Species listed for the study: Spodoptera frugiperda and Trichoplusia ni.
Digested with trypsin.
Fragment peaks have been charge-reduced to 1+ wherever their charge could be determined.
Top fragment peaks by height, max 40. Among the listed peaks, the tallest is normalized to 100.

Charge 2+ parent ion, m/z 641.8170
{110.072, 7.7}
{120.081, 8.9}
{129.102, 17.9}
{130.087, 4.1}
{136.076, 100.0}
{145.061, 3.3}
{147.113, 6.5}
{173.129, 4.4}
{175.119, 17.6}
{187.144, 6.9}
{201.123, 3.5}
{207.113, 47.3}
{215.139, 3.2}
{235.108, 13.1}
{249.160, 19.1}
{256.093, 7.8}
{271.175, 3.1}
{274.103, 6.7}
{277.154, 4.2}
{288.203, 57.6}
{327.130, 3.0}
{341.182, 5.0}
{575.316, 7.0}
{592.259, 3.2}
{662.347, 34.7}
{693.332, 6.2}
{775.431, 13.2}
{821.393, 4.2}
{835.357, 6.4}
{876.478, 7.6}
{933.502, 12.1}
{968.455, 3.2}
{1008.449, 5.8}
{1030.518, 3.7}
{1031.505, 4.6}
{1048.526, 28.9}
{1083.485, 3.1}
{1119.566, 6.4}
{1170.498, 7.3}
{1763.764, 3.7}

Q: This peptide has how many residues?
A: Its length is 12 residues.

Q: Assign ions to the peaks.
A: 175.119 [y1 +R] | 288.203 [y2 +L] | 575.316 [y5 +TAD] | 662.347 [y6 +S] | 775.431 [y7 +I] | 876.478 [y8 +T] | 933.502 [y9 +G] | 1048.526 [y10 +N[Deamidated]] | 1119.566 [y11 +A] | 235.108 [b2 +YA] | 271.175 [y2-NH3] | 1030.518 [y10-H2O] | 1031.505 [y10-NH3] | 207.113 [a2] | 173.129 [int IS-CO] | 187.144 [int TI-CO] | 201.123 [int IS] | 215.139 [int TI] | 256.093 [int N[Deamidated]GT-H2O] | 274.103 [int N[Deamidated]GT] | 136.076 [Y immonium]

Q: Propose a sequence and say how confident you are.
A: YAN[Deamidated]GTISTADLR - confident

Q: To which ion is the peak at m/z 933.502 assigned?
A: m/z 933.502: y9, the last 9 residues (GTISTADLR), charge 1+.

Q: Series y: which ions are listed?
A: y1, y2, y5, y6, y7, y8, y9, y10 and y11.

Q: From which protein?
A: Succinate dehydrogenase [ubiquinone] flavoprotein subunit, mitochondrial (LOC118271964, A0A9R0D881, Spodoptera frugiperda), residues 493 to 504; number of other genes with the same peptide: 1.